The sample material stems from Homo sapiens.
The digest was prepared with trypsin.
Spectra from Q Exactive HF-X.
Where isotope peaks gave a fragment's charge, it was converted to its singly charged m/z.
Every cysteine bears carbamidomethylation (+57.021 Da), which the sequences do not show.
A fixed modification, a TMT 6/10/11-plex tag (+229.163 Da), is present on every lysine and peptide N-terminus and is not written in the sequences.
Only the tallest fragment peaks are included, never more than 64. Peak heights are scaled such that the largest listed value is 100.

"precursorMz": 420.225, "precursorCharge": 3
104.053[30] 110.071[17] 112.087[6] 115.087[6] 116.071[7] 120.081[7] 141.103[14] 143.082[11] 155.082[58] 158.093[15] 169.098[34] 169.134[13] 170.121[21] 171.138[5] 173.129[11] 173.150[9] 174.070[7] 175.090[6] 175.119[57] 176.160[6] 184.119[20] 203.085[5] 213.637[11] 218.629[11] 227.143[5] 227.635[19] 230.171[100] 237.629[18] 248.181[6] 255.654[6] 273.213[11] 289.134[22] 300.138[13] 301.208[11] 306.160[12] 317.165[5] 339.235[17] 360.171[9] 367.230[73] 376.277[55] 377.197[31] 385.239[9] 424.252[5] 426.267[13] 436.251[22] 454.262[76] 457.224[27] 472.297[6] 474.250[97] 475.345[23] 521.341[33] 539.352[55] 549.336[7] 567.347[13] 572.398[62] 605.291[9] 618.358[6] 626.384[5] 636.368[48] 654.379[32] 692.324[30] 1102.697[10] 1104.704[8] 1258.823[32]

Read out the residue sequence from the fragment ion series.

The precursor has m/z 420.225 and charge 3+, which gives a neutral mass of 1257.653 Da.

y series, C-terminal end first, starting from the mass of water plus a proton (19.018):
y1 175.119: +156.101 = R
y2 306.160: +131.041 = M
y3 377.197: +71.037 = A
y4 474.250: +97.053 = P
y5 605.291: +131.041 = M
y6 692.324: +87.033 = S
Remaining mass between the last y ion and MH+: 566.34 = residues left unassigned

Beginning at a proton (1.007), read the b ions from the N-terminus:
b1 367.230: +366.223 = H with the terminal +229.16
b2 454.262: +87.032 = S
b3 567.347: +113.085 = L/I
b4 654.379: +87.032 = S

We match the spectrum to HSISMPAMR, calculated mass 1257.652 Da. The steps do not tell L from I, so the letters chosen there are not shown by the ladders.

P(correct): 99%
Marked peaks: 175.12 [y1 +R] | 306.16 [y2 +M] | 377.20 [y3 +A] | 474.25 [y4 +P] | 237.63 [y4++] | 605.29 [y5 +M] | 692.32 [y6 +S] | 367.23 [b1 +H] | 184.12 [b1++] | 454.26 [b2 +S] | 227.64 [b2++] | 567.35 [b3 +I] | 654.38 [b4 +S] | 158.09 [y1-NH3] | 289.13 [y2-NH3] | 360.17 [y3-NH3] | 457.22 [y4-NH3] | 436.25 [b2-H2O] | 218.63 [b2-H2O++] | 549.34 [b3-H2O] | 636.37 [b4-H2O] | 339.24 [a1] | 426.27 [a2] | 539.35 [a3] | 626.38 [a4] | 141.10 [int. PA-CO] | 169.10 [int. PA] | 175.09 [int. AM-CO] | 203.09 [int. AM] | 300.14 [int. MPA] | 104.05 [imm M] | 110.07 [imm H] | 112.09 [imm R-NH3] | 230.17 [tag ion]